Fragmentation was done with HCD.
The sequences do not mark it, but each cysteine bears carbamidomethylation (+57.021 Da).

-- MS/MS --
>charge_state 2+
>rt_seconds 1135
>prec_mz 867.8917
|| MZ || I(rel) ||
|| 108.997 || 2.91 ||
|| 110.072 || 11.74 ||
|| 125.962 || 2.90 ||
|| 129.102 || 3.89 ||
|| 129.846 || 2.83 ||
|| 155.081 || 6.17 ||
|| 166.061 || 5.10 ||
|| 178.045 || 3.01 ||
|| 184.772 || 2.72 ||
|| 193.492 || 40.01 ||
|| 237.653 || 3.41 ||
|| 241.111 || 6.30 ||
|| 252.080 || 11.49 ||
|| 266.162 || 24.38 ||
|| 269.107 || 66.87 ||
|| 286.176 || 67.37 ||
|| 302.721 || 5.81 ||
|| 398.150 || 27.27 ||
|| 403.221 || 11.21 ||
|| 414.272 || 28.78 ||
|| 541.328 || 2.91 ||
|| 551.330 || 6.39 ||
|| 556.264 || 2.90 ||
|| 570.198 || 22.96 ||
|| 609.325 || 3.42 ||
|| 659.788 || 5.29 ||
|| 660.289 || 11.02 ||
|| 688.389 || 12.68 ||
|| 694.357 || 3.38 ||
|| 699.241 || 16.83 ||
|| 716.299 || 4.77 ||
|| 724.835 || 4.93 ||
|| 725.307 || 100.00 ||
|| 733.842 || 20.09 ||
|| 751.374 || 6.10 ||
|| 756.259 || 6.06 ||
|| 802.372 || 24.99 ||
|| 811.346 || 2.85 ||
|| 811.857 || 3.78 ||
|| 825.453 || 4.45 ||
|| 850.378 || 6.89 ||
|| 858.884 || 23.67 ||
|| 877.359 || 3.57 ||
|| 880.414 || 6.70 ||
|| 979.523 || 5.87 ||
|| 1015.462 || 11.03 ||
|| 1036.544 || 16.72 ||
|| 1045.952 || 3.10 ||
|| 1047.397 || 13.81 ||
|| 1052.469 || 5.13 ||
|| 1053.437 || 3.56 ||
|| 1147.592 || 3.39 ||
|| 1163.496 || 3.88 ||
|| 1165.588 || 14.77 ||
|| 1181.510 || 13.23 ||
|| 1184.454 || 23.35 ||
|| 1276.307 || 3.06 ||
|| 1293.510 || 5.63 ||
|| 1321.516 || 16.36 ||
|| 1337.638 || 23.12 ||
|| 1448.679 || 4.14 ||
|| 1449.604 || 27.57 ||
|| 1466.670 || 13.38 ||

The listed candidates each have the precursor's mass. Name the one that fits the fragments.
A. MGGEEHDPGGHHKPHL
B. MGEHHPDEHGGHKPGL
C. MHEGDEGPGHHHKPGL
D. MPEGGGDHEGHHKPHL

The peptide is MHEGDEGPGHHHKPGL (C). Matched b and y fragment ions: 4 for A, 8 for B, 22 for C and 2 for D.

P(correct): 99%
Labelled peaks:
b13(2+): 725.307
y3: 286.176
b2: 269.107
y4: 414.272
b13: 1449.604
b3: 398.150
y15(2+): 802.372
internal HK: 266.162
parent-H2O(2+): 858.884
b11: 1184.454
y13: 1337.638
b5: 570.198
y14(2+): 733.842
b6: 699.241
y10: 1036.544
b12: 1321.516
y11: 1165.588
b10: 1047.397
y14: 1466.670
y6: 688.389
immonium H: 110.072
internal HHK: 403.221
y5: 551.330
a2: 241.111
internal GP: 155.081
b7: 756.259
y9: 979.523
a12: 1293.510
y14-H2O(2+): 724.835
b13-H2O(2+): 716.299
y7: 825.453
y14-H2O: 1448.679
internal PGHHHK: 694.357